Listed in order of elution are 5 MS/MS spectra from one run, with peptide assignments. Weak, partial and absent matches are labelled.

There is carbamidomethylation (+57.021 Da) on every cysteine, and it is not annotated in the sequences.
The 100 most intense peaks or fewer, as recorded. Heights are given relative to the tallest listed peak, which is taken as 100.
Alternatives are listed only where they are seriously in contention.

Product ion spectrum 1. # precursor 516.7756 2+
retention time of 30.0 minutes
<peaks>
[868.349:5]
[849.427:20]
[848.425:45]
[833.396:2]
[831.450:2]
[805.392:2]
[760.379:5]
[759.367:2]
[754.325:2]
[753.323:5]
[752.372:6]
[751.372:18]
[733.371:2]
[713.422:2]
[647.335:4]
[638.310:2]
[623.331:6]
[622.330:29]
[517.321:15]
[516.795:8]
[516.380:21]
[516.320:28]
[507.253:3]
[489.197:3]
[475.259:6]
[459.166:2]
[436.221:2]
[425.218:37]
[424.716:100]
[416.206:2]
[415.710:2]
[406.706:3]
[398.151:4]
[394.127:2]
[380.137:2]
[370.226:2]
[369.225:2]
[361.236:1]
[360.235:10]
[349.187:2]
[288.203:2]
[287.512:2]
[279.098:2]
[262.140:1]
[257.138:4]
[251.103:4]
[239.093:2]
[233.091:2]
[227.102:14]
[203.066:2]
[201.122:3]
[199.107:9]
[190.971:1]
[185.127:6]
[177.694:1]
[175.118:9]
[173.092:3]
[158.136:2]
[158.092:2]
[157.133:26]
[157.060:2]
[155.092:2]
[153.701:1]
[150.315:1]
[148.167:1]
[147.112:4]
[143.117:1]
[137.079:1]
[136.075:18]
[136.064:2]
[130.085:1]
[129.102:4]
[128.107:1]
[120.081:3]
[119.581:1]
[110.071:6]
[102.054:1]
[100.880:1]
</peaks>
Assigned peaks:
mz,ion
102.05,imm E
120.08,imm F
157.13,a2
158.09,y1-NH3
158.14,a2 iso1
175.12,y1
185.13,b2
199.11,internal PE-CO
227.10,internal PE
360.24,y3
361.24,y3 iso1
415.71,y7-H2O²⁺
416.21,y7-NH3²⁺
424.72,y7²⁺
425.22,y7²⁺ iso1
475.26,y4
489.20,internal PEFD
622.33,y5
623.33,y5 iso1
751.37,y6
752.37,y6 iso1
848.43,y7
849.43,y7 iso1
Possible identities: {"ALPEFDGKR": "very high"}
Elemental formula: C46H73N13O14

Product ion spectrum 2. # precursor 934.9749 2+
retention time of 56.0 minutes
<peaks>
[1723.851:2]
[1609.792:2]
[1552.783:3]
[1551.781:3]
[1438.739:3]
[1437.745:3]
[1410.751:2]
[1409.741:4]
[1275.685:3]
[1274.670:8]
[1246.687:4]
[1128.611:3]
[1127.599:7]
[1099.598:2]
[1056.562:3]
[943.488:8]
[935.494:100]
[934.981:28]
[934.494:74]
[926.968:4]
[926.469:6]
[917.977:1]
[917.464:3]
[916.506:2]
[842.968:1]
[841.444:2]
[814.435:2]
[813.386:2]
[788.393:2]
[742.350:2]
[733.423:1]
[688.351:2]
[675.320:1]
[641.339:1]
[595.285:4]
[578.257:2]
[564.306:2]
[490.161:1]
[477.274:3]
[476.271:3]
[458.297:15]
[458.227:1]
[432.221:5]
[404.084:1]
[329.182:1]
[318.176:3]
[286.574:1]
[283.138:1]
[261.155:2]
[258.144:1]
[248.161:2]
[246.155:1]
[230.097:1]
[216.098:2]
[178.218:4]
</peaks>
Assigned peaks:
mz,ion
216.10,internal TN
261.16,y2
318.18,y3
329.18,internal ITN
432.22,y4
564.31,b10²⁺
578.26,y5-NH3
595.29,y5
742.35,y6
813.39,y7
814.44,b7
926.47,y8
934.98,parent²⁺
943.49,b8
1056.56,b9
1127.60,b10
1128.61,b10 iso1
1274.67,b11
1275.69,b11 iso1
1409.74,a12
1410.75,a12 iso1
1437.75,b12
1438.74,b12 iso1
1551.78,b13
1552.78,b13 iso1
Possible identities: {"RLITNSEEIAFYNGNK": "very high"}
Elemental formula: C82H129N23O27

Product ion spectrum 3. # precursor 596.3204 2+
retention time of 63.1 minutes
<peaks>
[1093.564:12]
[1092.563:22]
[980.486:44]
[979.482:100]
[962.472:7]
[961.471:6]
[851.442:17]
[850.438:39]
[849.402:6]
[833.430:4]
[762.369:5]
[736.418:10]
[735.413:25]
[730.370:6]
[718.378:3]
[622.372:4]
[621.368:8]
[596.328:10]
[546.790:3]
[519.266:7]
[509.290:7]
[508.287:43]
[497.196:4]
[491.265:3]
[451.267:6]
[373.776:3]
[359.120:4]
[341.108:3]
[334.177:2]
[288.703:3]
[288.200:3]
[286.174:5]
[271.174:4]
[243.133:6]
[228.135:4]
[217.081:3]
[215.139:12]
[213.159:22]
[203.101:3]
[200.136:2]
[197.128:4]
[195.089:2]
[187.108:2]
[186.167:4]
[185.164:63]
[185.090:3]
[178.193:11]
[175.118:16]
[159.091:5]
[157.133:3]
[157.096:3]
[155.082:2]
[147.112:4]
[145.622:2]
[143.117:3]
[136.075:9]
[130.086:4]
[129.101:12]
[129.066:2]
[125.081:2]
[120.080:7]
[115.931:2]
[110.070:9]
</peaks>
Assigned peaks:
mz,ion
136.08,imm Y
175.12,y1
185.16,a2
186.17,a2 iso1
200.14,internal NI-CO
213.16,b2
215.14,internal LE-CO
228.14,internal NI
243.13,internal LE
271.17,y2-NH3
288.20,y2
334.18,internal IGY
341.11,internal EDN-H2O
359.12,internal EDN
451.27,y3
491.27,y4-NH3
508.29,y4
509.29,y4 iso1
546.79,y9²⁺
621.37,y5
622.37,y5 iso1
718.38,y6-NH3
735.41,y6
736.42,y6 iso1
850.44,y7
851.44,y7 iso1
961.47,y8-H2O
962.47,y8-H2O iso1
979.48,y8
980.49,y8 iso1
1092.56,y9
1093.56,y9 iso1
Possible identities: {"VLEDNIGYLR": "very high"}
Elemental formula: C53H86N14O17

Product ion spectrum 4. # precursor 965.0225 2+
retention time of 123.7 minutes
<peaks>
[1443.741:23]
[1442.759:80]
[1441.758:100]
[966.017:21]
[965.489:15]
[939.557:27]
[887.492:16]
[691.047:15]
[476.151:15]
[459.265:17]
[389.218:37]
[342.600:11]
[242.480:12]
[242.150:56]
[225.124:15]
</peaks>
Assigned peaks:
mz,ion
225.12,b2-NH3
242.15,b2
389.22,b3
459.27,y4
887.49,y8
1441.76,y13
1442.76,y13 iso1
Possible identities: {"LQFVPETQVSLLDNGLR": "high"}
Elemental formula: C86H141N23O27

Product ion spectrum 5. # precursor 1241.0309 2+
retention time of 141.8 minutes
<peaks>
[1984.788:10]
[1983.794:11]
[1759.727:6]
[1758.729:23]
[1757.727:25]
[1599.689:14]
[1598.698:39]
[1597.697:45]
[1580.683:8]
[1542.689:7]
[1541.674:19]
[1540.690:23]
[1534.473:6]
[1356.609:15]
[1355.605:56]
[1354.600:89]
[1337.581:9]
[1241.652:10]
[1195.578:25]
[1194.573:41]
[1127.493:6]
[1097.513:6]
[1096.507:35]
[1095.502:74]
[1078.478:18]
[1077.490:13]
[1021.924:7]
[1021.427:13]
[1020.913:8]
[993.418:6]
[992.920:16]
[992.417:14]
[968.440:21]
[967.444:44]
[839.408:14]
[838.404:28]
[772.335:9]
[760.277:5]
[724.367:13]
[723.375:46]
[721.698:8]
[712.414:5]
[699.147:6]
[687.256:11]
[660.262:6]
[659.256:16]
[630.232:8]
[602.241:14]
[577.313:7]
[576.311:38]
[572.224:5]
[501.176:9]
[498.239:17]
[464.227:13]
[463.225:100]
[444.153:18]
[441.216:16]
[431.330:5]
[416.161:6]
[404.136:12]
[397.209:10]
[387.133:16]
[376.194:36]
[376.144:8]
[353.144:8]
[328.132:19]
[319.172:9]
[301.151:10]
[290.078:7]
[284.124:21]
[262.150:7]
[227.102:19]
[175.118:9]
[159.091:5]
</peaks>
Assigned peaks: nothing assigned
Possible identities: unassigned

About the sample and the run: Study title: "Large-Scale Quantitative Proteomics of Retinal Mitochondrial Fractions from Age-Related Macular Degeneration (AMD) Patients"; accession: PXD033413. Biological source: Homo sapiens. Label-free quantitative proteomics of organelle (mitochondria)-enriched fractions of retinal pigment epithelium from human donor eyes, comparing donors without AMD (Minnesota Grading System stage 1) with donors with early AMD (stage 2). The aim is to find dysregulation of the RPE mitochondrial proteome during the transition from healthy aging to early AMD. Conditions of this sample: material: retinal pigment epithelium, organelle-enriched fraction; clinical group: early AMD (Minnesota Grading System stage 2). Proteolysis was carried out with trypsin. MS used: Orbitrap Fusion Lumos.